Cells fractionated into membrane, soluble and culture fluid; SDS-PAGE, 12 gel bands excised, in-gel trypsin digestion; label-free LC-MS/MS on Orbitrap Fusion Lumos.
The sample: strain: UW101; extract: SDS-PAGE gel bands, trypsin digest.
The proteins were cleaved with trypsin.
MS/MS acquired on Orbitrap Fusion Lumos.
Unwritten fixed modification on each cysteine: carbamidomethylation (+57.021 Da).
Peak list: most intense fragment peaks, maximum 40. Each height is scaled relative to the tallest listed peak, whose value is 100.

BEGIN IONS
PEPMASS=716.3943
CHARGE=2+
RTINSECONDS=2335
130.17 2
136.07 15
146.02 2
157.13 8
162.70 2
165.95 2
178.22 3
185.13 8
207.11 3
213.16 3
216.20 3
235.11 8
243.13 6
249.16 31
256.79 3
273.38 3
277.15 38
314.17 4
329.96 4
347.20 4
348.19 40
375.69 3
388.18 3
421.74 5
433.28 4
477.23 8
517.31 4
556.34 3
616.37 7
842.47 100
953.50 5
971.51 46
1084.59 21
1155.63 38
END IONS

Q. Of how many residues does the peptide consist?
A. 13 residues.

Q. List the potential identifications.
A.
1) IYAIEPEVAVATR - 0.99

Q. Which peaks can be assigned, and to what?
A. 347.20 [y3 +ATR], 517.31 [y5 +AV], 616.37 [y6 +V], 842.47 [y8 +PE], 421.74 [y8++], 971.51 [y9 +E], 1084.59 [y10 +I], 1155.63 [y11 +A], 277.15 [b2 +IY], 348.19 [b3 +A], 953.50 [y9-H2O], 249.16 [a2], 157.13 [int(AI-CO)], 185.13 [int(AI)], 207.11 [int(YA-CO)], 235.11 [int(YA)], 243.13 [int(IE)], 314.17 [int(AIE)], 477.23 [int(YAIE)], 136.07 [Imm-Y]

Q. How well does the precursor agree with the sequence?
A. From the calculated m/z, 716.3957, an error of -2.0 ppm follows.

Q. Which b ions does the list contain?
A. b2 and b3.